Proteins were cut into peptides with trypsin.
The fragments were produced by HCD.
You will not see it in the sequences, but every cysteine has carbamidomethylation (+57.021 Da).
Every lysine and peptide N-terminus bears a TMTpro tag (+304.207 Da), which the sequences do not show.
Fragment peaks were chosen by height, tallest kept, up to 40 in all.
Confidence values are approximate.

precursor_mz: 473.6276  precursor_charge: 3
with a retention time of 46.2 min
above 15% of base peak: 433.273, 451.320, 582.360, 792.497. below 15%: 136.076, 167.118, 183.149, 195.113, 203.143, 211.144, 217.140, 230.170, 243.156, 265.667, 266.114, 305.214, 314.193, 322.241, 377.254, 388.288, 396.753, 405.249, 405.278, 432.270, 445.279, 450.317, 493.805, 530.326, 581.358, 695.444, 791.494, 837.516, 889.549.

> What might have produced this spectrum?
QPPPLMK (confident, 99%)

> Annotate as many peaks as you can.
internal PP-CO 167.118, internal PL-CO 183.149, internal PP 195.113, internal PL 211.144, tag ion 305.214, y(4)^2+ 396.753, internal PPPL 405.249, a(1) 405.278, b(1) 433.273, y(5)^2+ 445.279, y(1) 451.320, y(6)^2+ 493.805, b(2) 530.326, y(2) 582.360, y(3) 695.444, y(4) 792.497, b(5) 837.516, y(5) 889.549

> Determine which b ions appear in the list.
b1, b2 and b5.

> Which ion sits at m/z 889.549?
Ion y(5) is the peak at m/z 889.549: the last 5 residues (PPLMK), charge 1+.